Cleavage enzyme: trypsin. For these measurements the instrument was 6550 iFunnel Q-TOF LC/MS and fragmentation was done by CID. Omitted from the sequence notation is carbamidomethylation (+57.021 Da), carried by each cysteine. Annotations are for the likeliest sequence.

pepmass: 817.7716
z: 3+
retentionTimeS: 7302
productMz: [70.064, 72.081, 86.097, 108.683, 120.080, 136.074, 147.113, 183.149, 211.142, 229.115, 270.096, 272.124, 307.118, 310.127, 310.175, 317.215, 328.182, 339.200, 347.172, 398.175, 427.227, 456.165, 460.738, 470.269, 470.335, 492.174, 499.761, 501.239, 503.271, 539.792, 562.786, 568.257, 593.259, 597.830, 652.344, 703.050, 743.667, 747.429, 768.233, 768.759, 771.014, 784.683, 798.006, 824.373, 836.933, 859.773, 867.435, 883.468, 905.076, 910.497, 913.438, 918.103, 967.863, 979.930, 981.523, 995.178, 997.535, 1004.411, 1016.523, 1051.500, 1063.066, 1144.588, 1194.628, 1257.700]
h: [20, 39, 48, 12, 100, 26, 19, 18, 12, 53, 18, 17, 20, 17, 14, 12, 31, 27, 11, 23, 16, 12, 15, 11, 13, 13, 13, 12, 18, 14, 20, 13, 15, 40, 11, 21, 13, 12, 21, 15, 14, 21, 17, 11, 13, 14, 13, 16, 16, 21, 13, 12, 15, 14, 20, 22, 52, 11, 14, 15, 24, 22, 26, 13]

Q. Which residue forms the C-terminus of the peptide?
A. Residue: lysine (K).

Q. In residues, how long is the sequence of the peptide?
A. It has 21 residues.

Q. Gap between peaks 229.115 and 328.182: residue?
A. The distance between the peaks is 99.067, which fits the residue mass of valine (V), 99.068.

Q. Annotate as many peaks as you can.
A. immonium P 70.064, immonium V 72.081, immonium L/I 86.097, immonium F 120.080, immonium Y 136.074, y1 147.113, int(PI-CO) 183.149, int(PI) 211.142, b2 229.115, b3-H2O 310.175, b3 328.182, int(PQL) 339.200, y4 470.335, y6 747.429, y7 910.497, b8 913.438, y8 997.535, y9 1144.588, b11 1194.628, y10 1257.700

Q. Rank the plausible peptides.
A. EVVPQLSCPIALFSYYNPILK, 0.99

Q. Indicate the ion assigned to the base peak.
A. m/z 120.080 = immonium F; the immonium ion of phenylalanine.

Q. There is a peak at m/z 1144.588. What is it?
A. Ion: y9. m/z: 1144.588. Corresponds to the last 9 residues (FSYYNPILK), charge 1+.

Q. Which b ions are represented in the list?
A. b2, b3, b8 and b11.